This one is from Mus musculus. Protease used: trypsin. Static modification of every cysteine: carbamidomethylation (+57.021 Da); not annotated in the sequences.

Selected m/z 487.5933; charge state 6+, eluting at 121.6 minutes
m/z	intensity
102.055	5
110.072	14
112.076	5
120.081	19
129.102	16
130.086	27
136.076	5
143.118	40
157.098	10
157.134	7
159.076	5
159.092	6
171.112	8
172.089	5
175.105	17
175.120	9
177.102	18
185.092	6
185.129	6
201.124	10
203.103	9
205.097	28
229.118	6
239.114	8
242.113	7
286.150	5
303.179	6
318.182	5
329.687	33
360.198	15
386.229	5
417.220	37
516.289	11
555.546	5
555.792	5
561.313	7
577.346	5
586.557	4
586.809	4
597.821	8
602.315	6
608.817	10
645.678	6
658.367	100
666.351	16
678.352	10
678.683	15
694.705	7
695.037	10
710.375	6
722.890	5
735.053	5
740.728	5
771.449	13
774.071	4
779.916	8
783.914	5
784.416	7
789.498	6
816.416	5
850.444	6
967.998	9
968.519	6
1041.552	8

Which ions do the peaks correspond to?
y1 = 175.120; y2 = 303.179; y3 = 360.198; y4 = 417.220; y5 = 516.289; y10++ = 597.821; y11++ = 666.351; y12++ = 722.890; y13++ = 779.916; y16+++ = 645.678; y17++ = 1041.552; y17+++ = 694.705; y19+++ = 774.071; b2 = 203.103; y2-NH3 = 286.150; y3-NH3++ = 172.089; b2-H2O = 185.092; b3-H2O = 242.113; a2 = 175.105; E immonium = 102.055; H immonium = 110.072; F immonium = 120.081; y17+++ 13C = 695.037

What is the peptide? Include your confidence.
TTGIVETHFTFKNLHFRLFDVGGQR (prob. 99%)

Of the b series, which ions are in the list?
b2.

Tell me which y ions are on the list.
y1, y2, y3, y4, y5, y10, y11, y12, y13, y16, y17 and y19.

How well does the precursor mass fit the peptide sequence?
The error is +0.6 ppm, given a calculated m/z of 487.5930.